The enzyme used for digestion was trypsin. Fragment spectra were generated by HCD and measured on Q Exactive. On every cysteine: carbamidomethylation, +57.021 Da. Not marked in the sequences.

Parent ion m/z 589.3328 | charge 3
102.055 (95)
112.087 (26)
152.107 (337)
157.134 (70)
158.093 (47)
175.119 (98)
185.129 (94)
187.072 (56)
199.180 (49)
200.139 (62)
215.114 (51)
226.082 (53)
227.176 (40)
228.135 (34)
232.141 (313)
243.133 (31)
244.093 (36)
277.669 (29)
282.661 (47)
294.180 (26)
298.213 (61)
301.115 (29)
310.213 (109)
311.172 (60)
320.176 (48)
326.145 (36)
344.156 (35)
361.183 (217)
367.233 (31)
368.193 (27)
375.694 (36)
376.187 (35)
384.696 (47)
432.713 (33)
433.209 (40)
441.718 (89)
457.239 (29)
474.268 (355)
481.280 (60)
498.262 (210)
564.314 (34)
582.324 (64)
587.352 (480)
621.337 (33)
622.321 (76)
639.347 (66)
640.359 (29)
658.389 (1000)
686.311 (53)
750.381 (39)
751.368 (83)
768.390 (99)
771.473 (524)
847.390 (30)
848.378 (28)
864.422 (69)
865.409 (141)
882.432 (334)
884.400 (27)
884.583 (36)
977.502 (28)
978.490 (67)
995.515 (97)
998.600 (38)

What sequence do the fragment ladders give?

The precursor sits at m/z 589.3328 with charge 3+, so the neutral mass is 1764.977 Da.

y series, read from the C-terminus, beginning at water plus a proton (19.018):
y1 175.119: +156.101 = R
y2 232.141: +57.022 = G
y3 361.183: +129.042 = E
y4 474.268: +113.085 = L/I
y5 587.352: +113.084 = L/I
y6 658.389: +71.037 = A
y7 771.473: +113.084 = L/I
y9 998.600: +227.127 = maybe A + R, or L/I + N, or Q + V; order not shown
Gap from the last y ion to MH+: 767.38 = a gap of unknown composition

With a proton (1.007) as the starting point, the b ladder from the N-terminus reads:
b? 310.213: +309.206 = a gap of unknown composition
b? 367.233: +57.020 = G
b? 481.280: +114.047 = N
b? 582.324: +101.044 = T
b? 639.347: +57.023 = G
b? 768.390: +129.043 = E
b? 882.432: +114.042 = N
b? 995.515: +113.083 = L/I

That gives [309.206]GNTGENLLALLEGR; these steps do not settle the rest. Any L could be I.

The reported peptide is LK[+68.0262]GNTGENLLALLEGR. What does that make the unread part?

LK[+68.0262] weighs 309.205, for the gap of 309.206.
Whole peptide: calculated 1764.973 Da, measured 1764.977.

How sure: 99%
Peak assignments: y1+ (175.119), y2+ (232.141), y3+ (361.183), y4+ (474.268), y5+ (587.352), y5++ (294.180), y6+ (658.389), y7+ (771.473), y9+ (998.600), b2+ (310.213), b3+ (367.233), b4+ (481.280), b5+ (582.324), b6+ (639.347), b6++ (320.176), b7+ (768.390), b7++ (384.696), b8+ (882.432), b8++ (441.718), b9+ (995.515), b9++ (498.262), y1-NH3+ (158.093), y2-NH3+ (215.114), y3-NH3+ (344.156), y4-NH3+ (457.239), b5-H2O++ (282.661), b6-H2O+ (621.337), b6-NH3+ (622.321), b6-H2O++ (311.172), b7-H2O+ (750.381), b7-NH3+ (751.368), b7-H2O++ (375.694), b7-NH3++ (376.187), b8-H2O+ (864.422), b8-NH3+ (865.409), b8-H2O++ (432.713), b8-NH3++ (433.209), b9-H2O+ (977.502), b9-NH3+ (978.490), internal LA-CO (157.134), internal LA (185.129), internal GE (187.072), internal LL-CO (199.180), internal NL-CO (200.139), internal EN-H2O (226.082), internal LL (227.176), internal NL (228.135), internal LE (243.133), internal EN (244.093), internal LLA (298.213), internal GEN (301.115), internal K[+68.0262]GN (368.193), imm E (102.055), imm R-NH3 (112.087)